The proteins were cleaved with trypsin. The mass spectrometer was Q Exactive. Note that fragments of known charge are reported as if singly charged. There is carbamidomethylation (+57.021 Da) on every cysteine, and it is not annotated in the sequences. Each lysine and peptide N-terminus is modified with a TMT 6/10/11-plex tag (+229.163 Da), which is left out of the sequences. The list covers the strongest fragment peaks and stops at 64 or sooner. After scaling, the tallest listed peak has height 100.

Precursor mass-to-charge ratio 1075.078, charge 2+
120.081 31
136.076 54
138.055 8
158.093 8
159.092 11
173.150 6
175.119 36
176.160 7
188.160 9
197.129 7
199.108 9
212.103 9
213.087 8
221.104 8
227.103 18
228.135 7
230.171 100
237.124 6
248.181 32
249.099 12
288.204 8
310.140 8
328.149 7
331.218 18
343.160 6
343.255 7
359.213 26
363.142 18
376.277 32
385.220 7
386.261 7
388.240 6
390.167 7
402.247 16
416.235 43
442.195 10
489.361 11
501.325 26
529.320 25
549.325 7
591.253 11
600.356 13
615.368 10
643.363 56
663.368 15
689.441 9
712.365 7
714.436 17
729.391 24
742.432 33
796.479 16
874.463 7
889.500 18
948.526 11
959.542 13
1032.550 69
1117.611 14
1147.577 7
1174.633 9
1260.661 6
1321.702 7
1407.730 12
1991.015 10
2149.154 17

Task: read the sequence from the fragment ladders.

Precursor neutral mass is 2148.141 Da (m/z 1075.078, charge state 2+).

Beginning at water plus a proton (19.018), read the y ions from the C-terminus:
y1 175.119: +156.101 = R
y2 288.204: +113.085 = L/I
y3 402.247: +114.043 = N
y? 729.391: +327.144 = a gap (residues unknown)
y? 1032.550: +303.159 = a gap (could be F + R, in either order)
y? 1147.577: +115.027 = D
y? 1260.661: +113.084 = L/I
y? 1407.730: +147.069 = F
Gap from the last y ion to MH+: 741.42 = a gap (residues unknown)

b ladder as read from the N-terminus, with a proton (1.007) as the base:
b1 359.213: +358.206 = E with the terminal +229.16
b2 416.235: +57.022 = G
b3 529.320: +113.085 = L/I
b4 643.363: +114.043 = N
b5 742.432: +99.069 = V
b6 889.500: +147.068 = F
b8 1117.611: +228.111 = a gap (could be D + L/I, or E + V, or M + P, in either order)
b9 1174.633: +57.022 = G
b10 1321.702: +147.069 = F

Given the precursor mass, the b ion at 1321.702 and the y ion at 729.391 break bonds that are 99.06 apart: V

Together the steps give EGLNVFLDGFV[327.144]NLR, with each open stretch written as its mass. Read L as L or I.

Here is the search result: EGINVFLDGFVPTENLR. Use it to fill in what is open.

Gap 327.144 -> PTE (327.143)
The peptide's calculated mass is 2148.142 Da.

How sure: confident, 99%
Marked peaks:
- 120.08: imm. F
- 158.09: y1-NH3
- 175.12: y1
- 197.13: internal VP
- 199.11: internal PT
- 228.14: internal IN
- 230.17: cleaved tag
- 288.20: y2
- 310.14: internal PTE-H2O
- 328.15: internal PTE
- 331.22: a1
- 359.21: b1
- 385.22: y3-NH3
- 388.24: a2
- 402.25: y3
- 416.24: b2
- 442.20: internal PTEN
- 501.33: a3
- 529.32: b3
- 615.37: a4
- 643.36: b4
- 712.37: y6-NH3
- 714.44: a5
- 729.39: y6
- 742.43: b5
- 889.50: b6
- 1032.55: y9
- 1117.61: b8
- 1147.58: y10
- 1174.63: b9
- 1260.66: y11
- 1321.70: b10
- 1407.73: y12
- 2149.15: prec